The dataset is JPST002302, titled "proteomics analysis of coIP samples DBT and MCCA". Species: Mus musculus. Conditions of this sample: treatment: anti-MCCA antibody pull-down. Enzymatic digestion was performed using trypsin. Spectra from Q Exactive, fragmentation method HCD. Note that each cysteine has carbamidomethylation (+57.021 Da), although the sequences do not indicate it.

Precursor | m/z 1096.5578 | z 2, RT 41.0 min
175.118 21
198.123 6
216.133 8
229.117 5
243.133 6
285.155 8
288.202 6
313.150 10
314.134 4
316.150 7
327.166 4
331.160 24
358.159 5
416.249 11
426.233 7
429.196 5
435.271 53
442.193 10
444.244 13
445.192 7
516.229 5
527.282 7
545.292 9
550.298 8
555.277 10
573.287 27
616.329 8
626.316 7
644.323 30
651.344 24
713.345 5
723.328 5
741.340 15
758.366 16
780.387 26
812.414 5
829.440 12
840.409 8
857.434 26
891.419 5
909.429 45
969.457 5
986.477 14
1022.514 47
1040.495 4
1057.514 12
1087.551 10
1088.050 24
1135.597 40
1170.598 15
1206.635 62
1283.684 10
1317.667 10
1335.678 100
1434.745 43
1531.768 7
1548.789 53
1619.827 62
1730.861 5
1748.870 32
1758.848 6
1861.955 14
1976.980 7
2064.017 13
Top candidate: KSDLEANVEALIQ[+0.9840]ETDFLR
Posterior probability: 99%
Modified residues: deamidation on Q13; Calculated mass: 2191.1008 Da; Precursor error: +0.1 ppm; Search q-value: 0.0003; Precursor neutral mass: 2191.101 Da; Order not fixed by the main ion series: none
Annotation: 1335.678 (y11); 1206.635 (y10); 1619.827 (y14); 435.271 (y3); 1548.789 (y13); 1022.514 (y8); 909.429 (y7); 1434.745 (y12); 1135.597 (y9); 1748.870 (y15); 644.323 (b6); 573.287 (b5); 857.434 (b8); 780.387 (y6); 651.344 (y5); 1088.050 (precursor-NH3(2+)); 331.160 (b3); 175.118 (y1); 758.366 (b7); 741.340 (b7-NH3); 1170.598 (b11); 986.477 (b9); 1861.955 (y16); 444.244 (b4); 2064.017 (y18); 1057.514 (b10); 829.440 (a8); 416.249 (a4); 555.277 (b5-H2O); 1317.667 (y11-H2O); 1087.551 (precursor-H2O(2+)); 313.150 (b3-H2O); 1283.684 (b12); 545.292 (a5); 840.409 (b8-NH3); 616.329 (a6); 285.155 (internal ANV); 550.298 (y4); 216.133 (b2); 1976.980 (y17); 445.192 (internal SDLE); 1531.768 (y13-NH3); 426.233 (b4-H2O); 316.150 (internal SDL); 626.316 (b6-H2O); 198.123 (b2-H2O); 288.202 (y2); 243.133 (internal LE); 1730.861 (y15-H2O); 358.159 (internal DLE); 229.117 (internal DL); 891.419 (y7-H2O); 969.457 (b9-NH3); 429.196 (internal DLEA); 1040.495 (b10-NH3); 314.134 (b3-NH3)